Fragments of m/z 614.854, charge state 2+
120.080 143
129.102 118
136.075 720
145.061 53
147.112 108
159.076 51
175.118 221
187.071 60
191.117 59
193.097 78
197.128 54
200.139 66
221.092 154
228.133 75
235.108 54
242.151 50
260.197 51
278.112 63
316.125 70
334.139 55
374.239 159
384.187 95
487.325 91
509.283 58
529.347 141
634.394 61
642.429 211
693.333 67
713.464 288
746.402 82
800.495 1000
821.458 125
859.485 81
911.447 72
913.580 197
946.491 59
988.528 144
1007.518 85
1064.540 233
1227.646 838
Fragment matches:
175.118  y1+
529.347  y4+
642.429  y5+
713.464  y6+
800.495  y7+
913.580  y8+
145.061  b2+
316.125  b4+
Possible identities:
1) GSGNLSAIQIIR 99%
PTMs: none | Chemical formula: C52H93N17O17 | Source protein: T-complex protein 1 subunit beta (g.11956, A0A1B6GB87) | Residues: 191-202 | Order taken from the database: G1-S2, G3-N4, Q9-I11
Looks chimeric with: YGGEDAFINIK/2 at m/z 613.81, with y1+ 147.112, b2+ 221.092, y2+ 260.197, b3+ 278.112, y3+ 374.239, y4+ 487.325, y5+ 634.394

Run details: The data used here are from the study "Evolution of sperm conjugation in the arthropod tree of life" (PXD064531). Sample details: organism: Cuerna striata; material: spermatostyles (pooled from several males); extract: SDS-PAGE gel slice, in-gel tryptic digest; fraction: gel slice 3. Protein cleavage by trypsin. The instrument was Orbitrap Fusion Lumos.